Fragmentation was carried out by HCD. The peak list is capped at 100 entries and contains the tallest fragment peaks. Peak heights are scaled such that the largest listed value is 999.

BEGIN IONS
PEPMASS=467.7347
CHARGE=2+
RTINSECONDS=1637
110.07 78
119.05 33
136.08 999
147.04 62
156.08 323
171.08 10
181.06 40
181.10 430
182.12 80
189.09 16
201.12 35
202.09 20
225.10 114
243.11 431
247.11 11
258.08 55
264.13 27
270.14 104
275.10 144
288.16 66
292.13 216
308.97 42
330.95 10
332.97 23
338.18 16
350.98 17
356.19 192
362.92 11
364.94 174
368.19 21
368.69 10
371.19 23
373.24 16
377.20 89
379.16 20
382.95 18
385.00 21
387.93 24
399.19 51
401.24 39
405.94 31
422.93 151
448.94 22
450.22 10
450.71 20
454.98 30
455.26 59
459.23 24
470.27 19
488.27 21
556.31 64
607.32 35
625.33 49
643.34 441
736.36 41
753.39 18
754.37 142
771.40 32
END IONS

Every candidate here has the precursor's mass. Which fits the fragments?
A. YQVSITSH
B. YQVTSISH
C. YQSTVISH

Choice C (YQSTVISH). Totals of matched b and y ions: 5 for A, 6 for B and 9 for C.

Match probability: 99%
Fragment matches: 156.08 is y1 | 243.11 is y2 | 356.19 is y3 | 455.26 is y4 | 556.31 is y5 | 643.34 is y6 | 771.40 is y7 | 292.13 is b2 | 379.16 is b3 | 225.10 is y2-H2O | 338.18 is y3-H2O | 625.33 is y6-H2O | 753.39 is y7-H2O | 754.37 is y7-NH3 | 377.20 is y7-H2O(2+) | 275.10 is b2-NH3 | 264.13 is a2 | 459.23 is precursor-NH3(2+) | 171.08 is int. ST-H2O | 189.09 is int. ST | 201.12 is int. TV | 270.14 is int. STV-H2O | 288.16 is int. STV | 401.24 is int. STVI | 110.07 is Imm-H | 136.08 is Imm-Y